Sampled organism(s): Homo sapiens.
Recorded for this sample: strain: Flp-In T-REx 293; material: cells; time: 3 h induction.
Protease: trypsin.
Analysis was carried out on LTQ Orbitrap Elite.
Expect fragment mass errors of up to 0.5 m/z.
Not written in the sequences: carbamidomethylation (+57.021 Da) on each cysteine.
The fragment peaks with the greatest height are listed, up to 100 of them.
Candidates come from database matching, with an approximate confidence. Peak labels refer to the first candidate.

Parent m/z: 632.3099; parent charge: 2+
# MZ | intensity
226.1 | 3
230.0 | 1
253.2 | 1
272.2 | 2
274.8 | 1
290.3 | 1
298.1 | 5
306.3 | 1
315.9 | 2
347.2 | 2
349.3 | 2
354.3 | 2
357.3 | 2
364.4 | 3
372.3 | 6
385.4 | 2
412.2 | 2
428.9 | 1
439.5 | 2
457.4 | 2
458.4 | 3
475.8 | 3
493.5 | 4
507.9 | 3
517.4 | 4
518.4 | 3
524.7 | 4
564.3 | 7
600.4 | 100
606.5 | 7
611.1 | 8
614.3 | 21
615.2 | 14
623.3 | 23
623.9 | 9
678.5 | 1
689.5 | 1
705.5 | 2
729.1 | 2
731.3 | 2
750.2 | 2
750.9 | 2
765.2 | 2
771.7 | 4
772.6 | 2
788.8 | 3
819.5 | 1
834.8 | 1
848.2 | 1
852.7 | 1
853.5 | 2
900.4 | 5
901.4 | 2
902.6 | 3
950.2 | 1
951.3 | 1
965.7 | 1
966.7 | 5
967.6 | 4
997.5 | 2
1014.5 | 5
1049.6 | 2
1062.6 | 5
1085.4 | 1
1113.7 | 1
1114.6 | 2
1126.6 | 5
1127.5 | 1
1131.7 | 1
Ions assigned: 364.4 y3 +NVK(+4), 493.5 y4 +E, 606.5 y5 +L, 705.5 y6 +V, 966.7 y8 +NM(ox), 1126.6 y9 +C, 298.1 b2 +HC, 900.4 b7, 1014.5 b8 +N, 347.2 y3-17, 997.5 b8-17, 623.3 prec-18^2, 901.4 b7 iso1, 967.6 y8 iso1, 1127.5 y9 iso1
ID: HCNM(ox)VLENVK(+4)
Confidence: confident, 99%
Modified residues: oxidation on M4 and a SILAC label on K10
Theoretical neutral mass: 1262.6049 Da
Explained intensity: 22%
Protein: Small nuclear ribonucleoprotein Sm D2 (SNRPD2, P62316)
Residues: 62-71
Organism: Homo sapiens
Residues whose order the peaks leave open: N3-M4, V9-K10